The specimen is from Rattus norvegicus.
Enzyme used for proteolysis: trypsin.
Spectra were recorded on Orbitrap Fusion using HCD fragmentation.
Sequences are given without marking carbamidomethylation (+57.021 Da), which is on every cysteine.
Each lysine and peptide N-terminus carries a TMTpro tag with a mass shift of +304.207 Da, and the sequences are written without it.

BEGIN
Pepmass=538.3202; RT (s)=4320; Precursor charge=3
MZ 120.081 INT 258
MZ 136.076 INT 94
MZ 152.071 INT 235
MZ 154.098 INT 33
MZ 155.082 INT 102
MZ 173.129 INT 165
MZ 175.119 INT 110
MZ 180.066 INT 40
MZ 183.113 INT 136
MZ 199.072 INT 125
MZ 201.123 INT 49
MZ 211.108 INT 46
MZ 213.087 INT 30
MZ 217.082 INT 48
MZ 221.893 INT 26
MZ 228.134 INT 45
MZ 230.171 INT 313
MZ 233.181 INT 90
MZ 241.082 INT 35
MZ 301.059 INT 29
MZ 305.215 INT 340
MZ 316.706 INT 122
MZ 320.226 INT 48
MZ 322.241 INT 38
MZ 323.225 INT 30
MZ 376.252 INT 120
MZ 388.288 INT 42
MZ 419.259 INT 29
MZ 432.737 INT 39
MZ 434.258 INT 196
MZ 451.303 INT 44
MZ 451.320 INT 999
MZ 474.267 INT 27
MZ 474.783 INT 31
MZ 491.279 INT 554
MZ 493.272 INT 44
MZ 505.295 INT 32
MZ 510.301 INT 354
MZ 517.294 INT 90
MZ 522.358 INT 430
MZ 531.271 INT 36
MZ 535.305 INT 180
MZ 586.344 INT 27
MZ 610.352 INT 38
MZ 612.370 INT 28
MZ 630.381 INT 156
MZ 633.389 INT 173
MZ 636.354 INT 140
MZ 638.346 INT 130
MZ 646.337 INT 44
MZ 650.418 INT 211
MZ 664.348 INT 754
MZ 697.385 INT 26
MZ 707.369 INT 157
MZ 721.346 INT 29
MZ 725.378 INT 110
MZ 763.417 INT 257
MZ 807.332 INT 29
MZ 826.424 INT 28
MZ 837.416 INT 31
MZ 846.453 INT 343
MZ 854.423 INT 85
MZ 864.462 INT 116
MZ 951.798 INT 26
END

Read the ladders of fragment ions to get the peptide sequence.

The precursor ion at m/z 538.3202 carries charge 3+, so its neutral mass is 1611.939 Da.

y series, read from the C-terminus, starting from water plus a proton (19.018):
y1 451.320: +432.302 = K(+304.21)
y2 522.358: +71.038 = A
y3 650.418: +128.060 = Q
MH+ minus the last y ion: 962.53 = residues not identified by this step

b series, read from the N-terminus, beginning at a proton (1.007):
b1 434.258: +433.251 = E with the terminal +304.21
b2 535.305: +101.047 = T
b3 664.348: +129.043 = E
b4 763.417: +99.069 = V
b5 864.462: +101.045 = T

The complement of y 650.418 lies 99.07 from b 864.462: V

ETEVTVQAK, calculated mass 1611.933 Da, is the peptide that was matched.

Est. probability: 0.99
Peak identities:
mz,ion
451.320,y1
664.348,b3
522.358,y2
846.453,b5-H2O
305.215,cleaved tag
763.417,b4
650.418,y3
434.258,b1
535.305,b2
633.389,y3-NH3
173.129,internal VT-CO
636.354,a3
183.113,internal VT-H2O
864.462,b5
517.294,b2-H2O
201.123,internal VT
228.134,internal VQ
646.337,b3-H2O